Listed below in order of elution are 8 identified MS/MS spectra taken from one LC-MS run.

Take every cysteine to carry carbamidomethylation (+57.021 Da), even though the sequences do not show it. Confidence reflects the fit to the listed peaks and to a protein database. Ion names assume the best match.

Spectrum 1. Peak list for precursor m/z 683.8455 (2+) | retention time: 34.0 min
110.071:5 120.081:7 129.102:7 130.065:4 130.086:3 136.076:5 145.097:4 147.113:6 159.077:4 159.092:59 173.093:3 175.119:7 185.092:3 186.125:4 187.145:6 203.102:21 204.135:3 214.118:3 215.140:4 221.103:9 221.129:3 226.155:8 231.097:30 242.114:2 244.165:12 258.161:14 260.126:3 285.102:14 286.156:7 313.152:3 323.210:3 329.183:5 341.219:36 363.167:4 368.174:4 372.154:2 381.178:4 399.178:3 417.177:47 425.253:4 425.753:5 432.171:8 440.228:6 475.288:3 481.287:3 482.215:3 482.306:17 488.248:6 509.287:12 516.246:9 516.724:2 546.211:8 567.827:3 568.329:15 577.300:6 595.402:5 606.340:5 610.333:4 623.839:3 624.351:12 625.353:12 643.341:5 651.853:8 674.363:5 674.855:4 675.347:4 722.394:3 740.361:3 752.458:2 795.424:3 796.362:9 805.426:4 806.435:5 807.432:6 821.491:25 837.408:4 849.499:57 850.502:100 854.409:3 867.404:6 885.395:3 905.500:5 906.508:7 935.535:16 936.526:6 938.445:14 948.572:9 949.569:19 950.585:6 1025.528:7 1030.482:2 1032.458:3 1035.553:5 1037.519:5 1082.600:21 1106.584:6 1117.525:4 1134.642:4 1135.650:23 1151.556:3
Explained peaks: 175.12 -> y1; 482.31 -> y4; 595.40 -> y5; 821.49 -> y7; 935.54 -> y8; 1082.60 -> y9; 610.33 -> y10^2+; 285.10 -> b2; 432.17 -> b3; 546.21 -> b4; 885.40 -> b7; 221.10 -> b2-64; 368.17 -> b3-64; 482.22 -> b4-64; 651.85 -> prec-64^2+; 674.86 -> prec-18^2+; 675.35 -> prec-17^2+; 110.07 -> imm(H); 120.08 -> imm(F)
Rank 1: M(+15.99)HFNPELPPLR
Confidence: fairly confident, 90%
Also possible: none
Calculated mass: 1365.6863 Da
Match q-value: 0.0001
Probably co-isolated: TEWVPKPWPPK/2 at m/z 682.88, with 147.11 -> y1; 231.10 -> b2; 244.17 -> y2; 341.22 -> y3; 417.18 -> b3; 516.25 -> b4; 624.35 -> y5; 849.50 -> y7; 948.57 -> y8; 1134.64 -> y9

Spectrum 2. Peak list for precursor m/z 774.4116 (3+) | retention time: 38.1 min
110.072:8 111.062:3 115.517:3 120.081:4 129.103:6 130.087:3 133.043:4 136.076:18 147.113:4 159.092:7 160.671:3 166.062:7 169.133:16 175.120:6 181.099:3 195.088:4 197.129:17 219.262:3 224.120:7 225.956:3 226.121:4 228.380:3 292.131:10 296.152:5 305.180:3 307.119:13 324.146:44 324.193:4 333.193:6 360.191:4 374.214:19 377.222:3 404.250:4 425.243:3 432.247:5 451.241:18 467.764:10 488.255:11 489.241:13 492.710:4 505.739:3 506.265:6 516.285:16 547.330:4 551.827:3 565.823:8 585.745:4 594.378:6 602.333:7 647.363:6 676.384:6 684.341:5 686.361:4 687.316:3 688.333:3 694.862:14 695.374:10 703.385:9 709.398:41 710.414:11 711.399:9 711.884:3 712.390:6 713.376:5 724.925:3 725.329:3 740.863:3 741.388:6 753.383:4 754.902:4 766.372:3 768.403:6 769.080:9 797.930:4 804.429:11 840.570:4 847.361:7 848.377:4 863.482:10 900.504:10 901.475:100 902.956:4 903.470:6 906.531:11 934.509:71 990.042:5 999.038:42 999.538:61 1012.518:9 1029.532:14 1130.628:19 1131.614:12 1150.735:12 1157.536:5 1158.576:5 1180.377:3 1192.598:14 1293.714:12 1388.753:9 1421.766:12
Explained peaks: 175.12 -> y1; 374.21 -> y3; 488.26 -> y4; 900.50 -> y8; 703.39 -> y20^3+; 594.38 -> b6; 709.40 -> b7; 863.48 -> b9; 432.25 -> b9^2+; 934.51 -> b10; 467.76 -> b10^2+; 516.29 -> b11^2+; 1130.63 -> b12; 565.82 -> b12^2+; 1293.71 -> b13; 647.36 -> b13^2+; 1421.77 -> b14; 711.40 -> b14^2+; 506.27 -> y9-17^2+; 797.93 -> y15-18^2+; 768.40 -> prec-18^3+; 226.12 -> internal PGA; 360.19 -> internal PVY; 425.24 -> internal LVDP; 136.08 -> imm(Y)
Rank 1: GRPALVDPGAPVYQPTTLNAQR
Confidence: fairly confident, 90%
Also possible: none
Calculated mass: 2320.2288 Da
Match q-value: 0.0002

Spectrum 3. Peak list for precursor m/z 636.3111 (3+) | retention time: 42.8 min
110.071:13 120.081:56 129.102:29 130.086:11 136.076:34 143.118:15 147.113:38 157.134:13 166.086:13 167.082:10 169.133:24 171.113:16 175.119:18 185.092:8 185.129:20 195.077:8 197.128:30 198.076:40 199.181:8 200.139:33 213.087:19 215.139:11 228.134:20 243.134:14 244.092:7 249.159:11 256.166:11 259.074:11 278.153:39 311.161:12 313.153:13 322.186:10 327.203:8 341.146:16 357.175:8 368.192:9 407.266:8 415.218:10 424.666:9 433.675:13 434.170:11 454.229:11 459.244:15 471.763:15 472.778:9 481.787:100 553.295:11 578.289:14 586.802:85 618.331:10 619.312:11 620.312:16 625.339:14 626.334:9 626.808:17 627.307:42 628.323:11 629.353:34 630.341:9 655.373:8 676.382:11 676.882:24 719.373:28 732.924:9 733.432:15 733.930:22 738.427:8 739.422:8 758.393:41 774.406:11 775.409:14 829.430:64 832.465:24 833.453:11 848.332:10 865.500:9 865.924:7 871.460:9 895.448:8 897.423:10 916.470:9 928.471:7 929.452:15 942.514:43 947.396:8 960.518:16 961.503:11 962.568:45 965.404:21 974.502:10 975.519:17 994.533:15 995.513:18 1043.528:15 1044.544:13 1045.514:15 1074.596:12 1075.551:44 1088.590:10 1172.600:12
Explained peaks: 175.12 -> y1; 322.19 -> y2; 459.24 -> y3; 629.35 -> y5; 758.39 -> y6; 829.43 -> y7; 415.22 -> y7^2+; 942.51 -> y8; 471.76 -> y8^2+; 897.42 -> y16^2+; 171.11 -> b2; 228.13 -> b3; 965.40 -> b9; 278.15 -> y4-17^2+; 848.33 -> b8-18; 947.40 -> b9-18; 143.12 -> a2; 200.14 -> a3; 110.07 -> imm(H); 120.08 -> imm(F)
Rank 1: IGGM(+15.99)QM(+15.99)DTVLAEGLHFR
Confidence: confident, 99%
Also possible: none
Calculated mass: 1905.9077 Da
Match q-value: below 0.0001
Probably co-isolated: VPDQLVNLDMK/2 at m/z 636.34, with 147.11 -> y1; 197.13 -> b2; 553.30 -> b5; 719.37 -> y6; 960.52 -> y8; 1075.55 -> y9; 1172.60 -> y10

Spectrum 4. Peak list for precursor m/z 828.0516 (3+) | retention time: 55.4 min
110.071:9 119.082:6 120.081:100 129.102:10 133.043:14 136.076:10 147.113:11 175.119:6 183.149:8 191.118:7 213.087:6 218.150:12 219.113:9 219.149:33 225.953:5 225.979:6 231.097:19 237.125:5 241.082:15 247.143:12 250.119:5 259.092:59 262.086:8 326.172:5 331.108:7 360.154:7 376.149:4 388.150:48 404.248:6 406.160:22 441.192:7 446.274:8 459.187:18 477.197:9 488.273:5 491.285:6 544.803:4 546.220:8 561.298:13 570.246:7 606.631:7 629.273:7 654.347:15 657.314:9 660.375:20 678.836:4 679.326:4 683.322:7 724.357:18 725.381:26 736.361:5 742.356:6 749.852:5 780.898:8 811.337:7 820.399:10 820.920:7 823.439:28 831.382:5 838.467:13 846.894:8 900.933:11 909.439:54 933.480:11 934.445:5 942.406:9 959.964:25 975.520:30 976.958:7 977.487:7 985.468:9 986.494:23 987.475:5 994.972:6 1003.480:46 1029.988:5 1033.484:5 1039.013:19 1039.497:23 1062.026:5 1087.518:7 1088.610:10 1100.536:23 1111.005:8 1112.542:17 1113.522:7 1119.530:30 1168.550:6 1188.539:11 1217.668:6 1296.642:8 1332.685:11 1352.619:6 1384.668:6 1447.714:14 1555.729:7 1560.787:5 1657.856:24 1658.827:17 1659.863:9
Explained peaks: 147.11 -> y1; 218.15 -> y2; 404.25 -> y4; 491.29 -> y5; 654.35 -> y6; 725.38 -> y7; 838.47 -> y8; 975.52 -> y9; 488.27 -> y9^2+; 1088.61 -> y10; 544.80 -> y10^2+; 1217.67 -> y11; 1332.69 -> y12; 1447.71 -> y13; 724.36 -> y13^2+; 1560.79 -> y14; 780.90 -> y14^2+; 1657.86 -> y15; 909.44 -> y16^2+; 959.96 -> y17^2+; 1003.48 -> y18^2+; 1039.01 -> y19^2+; 1112.54 -> y20^2+; 259.09 -> b2; 406.16 -> b3; 477.20 -> b4; 129.10 -> y1-18; 820.92 -> y15-17^2+; 900.93 -> y16-17^2+; 994.97 -> y18-17^2+; 1029.99 -> y19-18^2+; 1168.55 -> y21-17^2+; 241.08 -> b2-18; 388.15 -> b3-18; 459.19 -> b4-18; 546.22 -> b5-18; 231.10 -> a2; 191.12 -> internal FA-28; 219.11 -> internal FA; 262.09 -> internal TC; 326.17 -> internal PID; 683.32 -> internal PIDDEI; 110.07 -> imm(H); 120.08 -> imm(F); 133.04 -> imm(C(cam)); 136.08 -> imm(Y)
Rank 1: EEFASTCPIDDEIHIAYSSVAK
Confidence: confident, 99%
Also possible: none
Calculated mass: 2481.1370 Da
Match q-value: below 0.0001
Probably co-isolated: FVDGLM(+15.99)IHSGDPVNYYVDTAVR/3 at m/z 828.73, with 175.12 -> y1; 247.14 -> b2; 446.27 -> y4; 561.30 -> y5; 986.49 -> y8; 1100.54 -> y9; 1188.54 -> b11; 1555.73 -> y14

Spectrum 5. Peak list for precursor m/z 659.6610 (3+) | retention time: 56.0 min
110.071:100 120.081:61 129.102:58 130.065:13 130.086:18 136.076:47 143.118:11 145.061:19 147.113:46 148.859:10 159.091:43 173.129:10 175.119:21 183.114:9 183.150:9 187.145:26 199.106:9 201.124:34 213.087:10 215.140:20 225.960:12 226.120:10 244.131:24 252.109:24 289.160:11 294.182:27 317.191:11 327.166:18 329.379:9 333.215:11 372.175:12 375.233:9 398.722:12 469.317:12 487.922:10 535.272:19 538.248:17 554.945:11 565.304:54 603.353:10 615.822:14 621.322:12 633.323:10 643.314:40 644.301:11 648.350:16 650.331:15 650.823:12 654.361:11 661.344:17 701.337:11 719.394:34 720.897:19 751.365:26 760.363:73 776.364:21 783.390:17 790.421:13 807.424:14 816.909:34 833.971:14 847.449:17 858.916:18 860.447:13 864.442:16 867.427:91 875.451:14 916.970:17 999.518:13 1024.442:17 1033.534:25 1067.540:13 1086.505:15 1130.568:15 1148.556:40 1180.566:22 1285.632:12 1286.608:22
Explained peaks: 147.11 -> y1; 333.22 -> y3; 535.27 -> y5; 648.35 -> y6; 719.39 -> y7; 847.45 -> y8; 1033.53 -> y9; 1148.56 -> y10; 1285.63 -> y11; 643.31 -> y11^2+; 760.36 -> y13^2+; 816.91 -> y14^2+; 867.43 -> y15^2+; 916.97 -> y16^2+; 145.06 -> b2; 244.13 -> b3; 129.10 -> y1-18; 130.09 -> y1-17; 1130.57 -> y10-18; 751.37 -> y13-18^2+; 858.92 -> y15-17^2+; 226.12 -> b3-18; 327.17 -> b4-18; 173.13 -> internal VT-28; 183.11 -> internal VT-18; 187.15 -> internal TI-28; 201.12 -> internal VT; 215.14 -> internal TI; 110.07 -> imm(H); 120.08 -> imm(F); 159.09 -> imm(W)
Rank 1: SGVTISFHDWQALSDSVK
Confidence: confident, 99%
Also possible: none
Calculated mass: 1975.9640 Da
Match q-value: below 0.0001

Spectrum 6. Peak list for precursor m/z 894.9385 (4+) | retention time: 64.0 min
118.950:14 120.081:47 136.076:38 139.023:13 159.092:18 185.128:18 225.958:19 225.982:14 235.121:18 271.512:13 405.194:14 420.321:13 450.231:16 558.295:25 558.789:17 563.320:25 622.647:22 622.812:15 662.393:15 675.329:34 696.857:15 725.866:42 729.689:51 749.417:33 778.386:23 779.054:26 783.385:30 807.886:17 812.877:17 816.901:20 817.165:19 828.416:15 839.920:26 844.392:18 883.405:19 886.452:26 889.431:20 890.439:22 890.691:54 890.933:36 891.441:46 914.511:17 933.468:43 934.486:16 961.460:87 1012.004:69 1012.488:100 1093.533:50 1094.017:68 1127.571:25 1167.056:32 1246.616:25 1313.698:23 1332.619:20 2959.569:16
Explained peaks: 450.23 -> y4; 563.32 -> y5; 662.39 -> y6; 749.42 -> y7; 1127.57 -> y11; 725.87 -> y13^2+; 783.39 -> y14^2+; 839.92 -> y15^2+; 961.46 -> y17^2+; 1012.00 -> y18^2+; 1093.53 -> y19^2+; 1167.06 -> y20^2+; 778.39 -> y20^3+; 185.13 -> b2; 914.51 -> b9; 558.30 -> b11^2+; 622.81 -> b12^2+; 828.42 -> b15^2+; 890.44 -> prec-18^4+; 890.69 -> prec-17^4+; 235.12 -> internal PH; 120.08 -> imm(F); 136.08 -> imm(Y); 159.09 -> imm(W)
Rank 1: LAEPHGPLVNSEFYTGWLDHWGSPHSVISSTR
Confidence: fairly confident, 90%
Also possible: none
Calculated mass: 3575.7222 Da
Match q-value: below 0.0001

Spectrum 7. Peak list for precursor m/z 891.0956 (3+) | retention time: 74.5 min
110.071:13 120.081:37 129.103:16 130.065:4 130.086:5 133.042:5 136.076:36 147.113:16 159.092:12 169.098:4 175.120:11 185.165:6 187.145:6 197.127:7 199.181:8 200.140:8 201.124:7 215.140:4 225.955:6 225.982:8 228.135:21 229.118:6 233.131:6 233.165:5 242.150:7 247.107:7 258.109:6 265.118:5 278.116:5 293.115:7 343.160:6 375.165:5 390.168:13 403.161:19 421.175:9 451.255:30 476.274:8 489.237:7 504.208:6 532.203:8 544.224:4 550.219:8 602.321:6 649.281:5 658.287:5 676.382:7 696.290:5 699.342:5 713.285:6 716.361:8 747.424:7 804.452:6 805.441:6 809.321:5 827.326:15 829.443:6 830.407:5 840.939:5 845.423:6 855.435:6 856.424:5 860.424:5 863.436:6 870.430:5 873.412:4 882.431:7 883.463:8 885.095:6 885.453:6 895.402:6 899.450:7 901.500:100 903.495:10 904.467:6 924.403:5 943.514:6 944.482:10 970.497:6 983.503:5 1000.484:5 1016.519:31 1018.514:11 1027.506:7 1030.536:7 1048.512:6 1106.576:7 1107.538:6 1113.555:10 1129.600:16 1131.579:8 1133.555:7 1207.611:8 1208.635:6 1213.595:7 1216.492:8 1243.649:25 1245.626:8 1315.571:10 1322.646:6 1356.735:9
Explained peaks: 147.11 -> y1; 476.27 -> y4; 676.38 -> y6; 747.42 -> y7; 804.45 -> y8; 901.50 -> y9; 451.26 -> y9^2+; 1016.52 -> y10; 1129.60 -> y11; 1243.65 -> y12; 1356.74 -> y13; 293.12 -> b2; 421.18 -> b3; 550.22 -> b4; 713.29 -> b5; 827.33 -> b6; 1216.49 -> b9; 1315.57 -> b10; 129.10 -> y1-18; 130.09 -> y1-17; 403.16 -> b3-18; 532.20 -> b4-18; 809.32 -> b6-18; 265.12 -> a2; 885.10 -> prec-18^3+; 200.14 -> internal LN-28; 201.12 -> internal SL; 228.14 -> internal LN; 229.12 -> internal EV; 258.11 -> internal QE; 278.12 -> internal YN; 343.16 -> internal NLD; 375.17 -> internal YNP; 390.17 -> internal PYE; 489.24 -> internal PYEV; 504.21 -> internal EYNP; 602.32 -> internal PYEVL; 716.36 -> internal PYEVLN; 136.08 -> imm(Y)
Rank 1: EYQEYNPYEVLNLDPGASLSEIK
Confidence: confident, 99%
Also possible: none
Calculated mass: 2670.2701 Da
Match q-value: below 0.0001

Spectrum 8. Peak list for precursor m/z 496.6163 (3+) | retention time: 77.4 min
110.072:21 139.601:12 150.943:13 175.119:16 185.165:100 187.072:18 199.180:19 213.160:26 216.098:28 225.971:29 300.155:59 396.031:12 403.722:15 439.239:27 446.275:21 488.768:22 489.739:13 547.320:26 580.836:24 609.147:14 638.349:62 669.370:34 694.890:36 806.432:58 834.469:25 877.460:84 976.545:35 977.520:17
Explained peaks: 175.12 -> y1; 669.37 -> y5; 806.43 -> y6; 403.72 -> y6^2+; 877.46 -> y7; 439.24 -> y7^2+; 976.55 -> y8; 488.77 -> y8^2+; 580.84 -> y10^2+; 638.35 -> y11^2+; 694.89 -> y12^2+; 213.16 -> b2; 185.17 -> a2; 187.07 -> internal DA; 300.16 -> internal LDA; 110.07 -> imm(H)
Rank 1: VLDALVAHFLSFR
Confidence: confident, 99%
Also possible: none
Calculated mass: 1486.8296 Da
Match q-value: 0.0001

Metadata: The sample analysed here came from Scophthalmus maximus. Sample details: material: liver lipid droplets; time: 48 hours post-injection; treatment: PBS injection (control). Protein digestion was performed with trypsin. Spectra were recorded on Q Exactive HF using HCD fragmentation.